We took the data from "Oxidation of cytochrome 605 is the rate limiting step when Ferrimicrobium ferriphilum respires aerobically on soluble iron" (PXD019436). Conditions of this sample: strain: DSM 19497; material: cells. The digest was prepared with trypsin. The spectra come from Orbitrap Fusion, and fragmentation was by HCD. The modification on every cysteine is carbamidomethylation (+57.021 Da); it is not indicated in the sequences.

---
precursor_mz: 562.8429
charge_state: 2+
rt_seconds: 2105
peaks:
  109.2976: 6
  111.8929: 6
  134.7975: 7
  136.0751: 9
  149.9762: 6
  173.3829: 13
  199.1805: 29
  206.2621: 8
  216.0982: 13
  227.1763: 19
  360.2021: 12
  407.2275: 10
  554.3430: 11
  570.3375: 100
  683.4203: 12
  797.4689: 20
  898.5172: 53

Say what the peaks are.
- 360.2021: y3
- 570.3375: y5
- 683.4203: y6
- 797.4689: y7
- 898.5172: y8
- 227.1763: b2
- 199.1805: a2
- 216.0982: internal TN

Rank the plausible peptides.
LLTNLPIGQR
How sure: very strong
Competing matches: none in contention

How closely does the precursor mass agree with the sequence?
The theoretical value, m/z 562.8429, yields a relative error of -0.1 ppm.

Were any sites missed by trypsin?
None present.

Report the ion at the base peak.
m/z 570.3375 is due to y5, that is, the last 5 residues (PIGQR), charge 1+.

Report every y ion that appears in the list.
y3, y5, y6, y7 and y8.